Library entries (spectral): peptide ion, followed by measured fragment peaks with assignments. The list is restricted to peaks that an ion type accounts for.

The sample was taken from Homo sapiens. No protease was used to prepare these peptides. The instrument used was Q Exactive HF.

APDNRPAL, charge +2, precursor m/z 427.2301
70.066;32 imm P
86.097;5 imm L/I
132.102;4 y1
141.102;11 a2
169.097;6 b2
185.092;2 int. PD-CO
213.087;5 int. PD
300.192;2 y3
382.707;2 y7-H2O^2
383.199;2 y7-NH3^2
386.178;1 int. DNR
456.293;1 y4
483.231;1 int. PDNR
570.337;14 y5
623.328;3 a6
651.320;8 b6
685.364;20 y6
782.416;100 y7
853.452;3 prec
Confidence: 99%

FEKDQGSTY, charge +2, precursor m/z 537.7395
84.045;12 imm E-H2O
84.082;75 imm K-NH3
101.071;15 imm Q
101.108;9 imm K
120.081;97 imm F
136.076;66 imm Y
182.082;100 y1
249.124;49 a2
265.119;17 y2-H2O
277.119;19 b2
283.129;42 y2
520.238;17 b4
798.364;45 y7
927.405;11 y8
Confidence: 99%